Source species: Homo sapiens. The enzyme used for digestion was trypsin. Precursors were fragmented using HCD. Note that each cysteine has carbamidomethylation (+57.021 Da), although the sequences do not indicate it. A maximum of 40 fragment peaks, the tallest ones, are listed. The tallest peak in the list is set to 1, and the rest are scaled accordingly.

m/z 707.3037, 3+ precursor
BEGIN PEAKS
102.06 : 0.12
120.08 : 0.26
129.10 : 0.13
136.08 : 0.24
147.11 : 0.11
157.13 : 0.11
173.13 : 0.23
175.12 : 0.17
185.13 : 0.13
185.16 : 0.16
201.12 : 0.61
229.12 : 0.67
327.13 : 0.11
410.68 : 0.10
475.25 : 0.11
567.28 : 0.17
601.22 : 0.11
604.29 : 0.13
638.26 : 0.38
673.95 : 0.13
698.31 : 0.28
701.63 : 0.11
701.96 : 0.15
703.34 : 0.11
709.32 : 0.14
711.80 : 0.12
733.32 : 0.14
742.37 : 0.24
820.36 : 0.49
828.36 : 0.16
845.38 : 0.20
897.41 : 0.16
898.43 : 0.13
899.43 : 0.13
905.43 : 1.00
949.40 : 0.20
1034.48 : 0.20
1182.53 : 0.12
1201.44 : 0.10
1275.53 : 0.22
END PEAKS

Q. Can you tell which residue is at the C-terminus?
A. Arginine (R).

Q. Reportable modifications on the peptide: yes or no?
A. No.

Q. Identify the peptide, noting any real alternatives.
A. TPENQQFPDNESEEYHR
Reliability: very strong, 99%

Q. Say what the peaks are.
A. 102.06 [imm E], 120.08 [imm F], 136.08 [imm Y], 175.12 [y1], 327.13 [internal PDN], 410.68 [y6++], 475.25 [y3], 604.29 [y4], 638.26 [y10++], 698.31 [b6], 701.63 [precursor-NH3+++], 711.80 [y11++], 733.32 [y5], 820.36 [y6], 828.36 [b7-NH3], 845.38 [b7], 949.40 [y7], 1275.53 [y10]

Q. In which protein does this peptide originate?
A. POTE ankyrin domain family member J (POTEJ, P0CG39), residues 417 to 433; it is shared, with other genes numbering 3.

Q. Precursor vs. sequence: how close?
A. The error is +0.7 ppm relative to the theoretical m/z of 707.3032.

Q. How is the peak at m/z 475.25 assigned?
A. At m/z 475.25 the ion is y3, which denotes the last 3 residues (YHR), charge 1+.

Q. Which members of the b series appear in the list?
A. b6 and b7.